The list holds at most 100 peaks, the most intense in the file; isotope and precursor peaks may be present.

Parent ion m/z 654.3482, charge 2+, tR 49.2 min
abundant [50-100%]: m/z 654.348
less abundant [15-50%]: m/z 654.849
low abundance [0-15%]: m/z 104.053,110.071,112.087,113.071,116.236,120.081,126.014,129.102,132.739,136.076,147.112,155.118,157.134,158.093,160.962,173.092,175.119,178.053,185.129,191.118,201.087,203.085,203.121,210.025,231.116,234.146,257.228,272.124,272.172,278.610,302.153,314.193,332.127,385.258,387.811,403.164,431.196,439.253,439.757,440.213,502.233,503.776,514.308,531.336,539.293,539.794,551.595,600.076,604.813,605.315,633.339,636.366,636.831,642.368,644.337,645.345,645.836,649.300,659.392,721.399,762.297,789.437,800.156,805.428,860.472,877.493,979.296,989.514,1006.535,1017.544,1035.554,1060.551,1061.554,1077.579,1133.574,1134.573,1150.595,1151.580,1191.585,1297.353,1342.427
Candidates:
* VMAEAFQSLRR (near certain)
Chemical formula: C56H94N18O16S
Calculated mass: 1306.6816 Da
Precursor mass error: +0.2 ppm
Neutral mass: 1306.682 Da
Order not shown by the fragments: S8-R10
Fragment ions: immonium M (104.05) | immonium R-NH3 (112.09) | immonium F (120.08) | y1-NH3 (158.09) | internal AE-CO (173.09) | y1 (175.12) | internal AE (201.09) | internal MA (203.09) | a2 (203.12) | b2 (231.12) | internal AEA (272.12) | b3 (302.15) | y2-NH3 (314.19) | internal MAE (332.13) | internal MAEA (403.16) | b4 (431.20) | y7^2+ (439.25) | y7^2+ iso1 (439.76) | b5 (502.23) | y8^2+ (503.78) | y4-NH3 (514.31) | y4 (531.34) | y9^2+ (539.29) | y9^2+ iso1 (539.79) | y10^2+ (604.81) | y10^2+ iso1 (605.32) | y5-NH3 (642.37) | prec-H2O^2+ (645.35) | prec-NH3^2+ (645.84) | b6 (649.30) | prec^2+ (654.35) | prec^2+ iso1 (654.85) | y5 (659.39) | y6-NH3 (789.44) | y7-NH3 (860.47) | y7 (877.49) | y8-NH3 (989.51) | y8 (1006.54) | y9-NH3 (1060.55) | y9-NH3 iso1 (1061.55) | y9 (1077.58) | b10 (1133.57) | b10 iso1 (1134.57) | y10-NH3 (1191.59)

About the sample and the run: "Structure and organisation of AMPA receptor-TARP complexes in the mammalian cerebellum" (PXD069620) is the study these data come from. Taxon: Sus scrofa domesticus. Native AMPA receptor complexes were purified from pig cerebellar synaptosomes with a GluA4-selective nanobody and analysed by label-free semi-quantitative proteomics to define core subunit and auxiliary subunit (TARP) composition. Triplicate purifications compared digitonin solubilisation, solubilisation with LMNG, and digitonin solubilisation after immunodepletion of GluA2. Experimental condition: material: cerebellar synaptosome AMPA receptor complexes; treatment: GluA4 nanobody (Nb74) pull-down. The protease here was trypsin. Instrument used: Q Exactive Plus. Fragmentation used: HCD.